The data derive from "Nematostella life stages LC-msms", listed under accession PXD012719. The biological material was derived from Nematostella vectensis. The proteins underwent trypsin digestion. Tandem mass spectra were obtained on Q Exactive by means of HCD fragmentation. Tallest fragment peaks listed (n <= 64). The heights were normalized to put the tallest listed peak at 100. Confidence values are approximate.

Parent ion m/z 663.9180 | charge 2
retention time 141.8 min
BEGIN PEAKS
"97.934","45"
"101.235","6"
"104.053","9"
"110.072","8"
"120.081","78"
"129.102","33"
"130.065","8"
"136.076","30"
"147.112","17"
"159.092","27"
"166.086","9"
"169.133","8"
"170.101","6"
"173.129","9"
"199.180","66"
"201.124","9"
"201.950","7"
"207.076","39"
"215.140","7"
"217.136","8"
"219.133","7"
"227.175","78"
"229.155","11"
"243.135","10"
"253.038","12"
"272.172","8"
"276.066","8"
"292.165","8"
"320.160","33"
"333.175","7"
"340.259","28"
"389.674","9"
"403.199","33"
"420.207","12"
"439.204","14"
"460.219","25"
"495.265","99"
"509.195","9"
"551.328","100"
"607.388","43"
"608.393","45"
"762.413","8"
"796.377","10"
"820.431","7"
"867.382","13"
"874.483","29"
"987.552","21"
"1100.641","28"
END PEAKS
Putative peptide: LILLLEVLSGEK
Confidence: high
Modified residues: none
Molecular formula: C62H111N13O18
Precursor error: +3.3 ppm
Intensity explained: 28%
Cleavages seen: 6 of 11
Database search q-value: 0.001
Protein: Spectrin beta chain (NEMVEDRAFT_v1g165235, A7S1C0)
Organism: Nematostella vectensis
Order taken from the database: L5-L8, G10-E11
Fragment annotation: 129.102: y1-H2O | 147.112: y1 | 199.180: a2 | 227.175: b2 | 333.175: y3 | 340.259: b3 | 420.207: y4 | 874.483: y8 | 987.552: y9 | 1100.641: y10